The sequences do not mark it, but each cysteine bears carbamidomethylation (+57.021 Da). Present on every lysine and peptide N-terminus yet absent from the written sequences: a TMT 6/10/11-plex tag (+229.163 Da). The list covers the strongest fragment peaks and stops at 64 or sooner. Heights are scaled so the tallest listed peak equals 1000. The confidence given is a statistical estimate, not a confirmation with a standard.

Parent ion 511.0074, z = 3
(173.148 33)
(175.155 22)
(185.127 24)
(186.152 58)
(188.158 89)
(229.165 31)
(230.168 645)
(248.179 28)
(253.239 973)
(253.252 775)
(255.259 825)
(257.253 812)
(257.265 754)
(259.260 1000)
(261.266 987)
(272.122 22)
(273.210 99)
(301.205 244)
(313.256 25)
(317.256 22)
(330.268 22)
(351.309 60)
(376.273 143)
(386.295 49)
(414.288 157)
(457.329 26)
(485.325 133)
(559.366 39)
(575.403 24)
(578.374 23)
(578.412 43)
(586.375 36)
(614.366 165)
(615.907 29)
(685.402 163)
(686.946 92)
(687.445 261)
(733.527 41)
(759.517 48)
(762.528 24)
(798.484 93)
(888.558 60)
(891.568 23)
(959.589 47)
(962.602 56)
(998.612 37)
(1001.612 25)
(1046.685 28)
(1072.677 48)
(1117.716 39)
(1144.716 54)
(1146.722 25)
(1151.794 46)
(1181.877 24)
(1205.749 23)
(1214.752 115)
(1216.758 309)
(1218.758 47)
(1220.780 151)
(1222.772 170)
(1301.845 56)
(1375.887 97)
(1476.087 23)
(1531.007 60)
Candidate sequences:
- ALAEALKK: more likely than not
- AIAEALKK: less likely
Marked peaks (top candidate): {"230.17": "tag ion", "301.21": "b1", "614.37": "b4", "685.40": "b5", "414.29": "b2", "376.27": "y1", "485.33": "b3", "273.21": "a1", "798.48": "b6", "1531.01": "precursor", "386.30": "a2", "733.53": "y2", "559.37": "y6 2+", "1117.72": "y6", "586.38": "a4", "615.91": "y7 2+", "1046.69": "y5", "457.33": "a3", "578.37": "b7 2+"}

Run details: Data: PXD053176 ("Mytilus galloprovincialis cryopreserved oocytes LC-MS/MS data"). Sample species: Mytilus galloprovincialis. Experimental condition: material: oocytes; multiplexed conditions: seawater control, DMSO 1.5 M, ethylene glycol 1.5 M, each cryoprotectant with flash freezing or monitored slow freezing; fraction: 7. The proteins had been digested by trypsin. Instrument | LTQ Orbitrap Elite.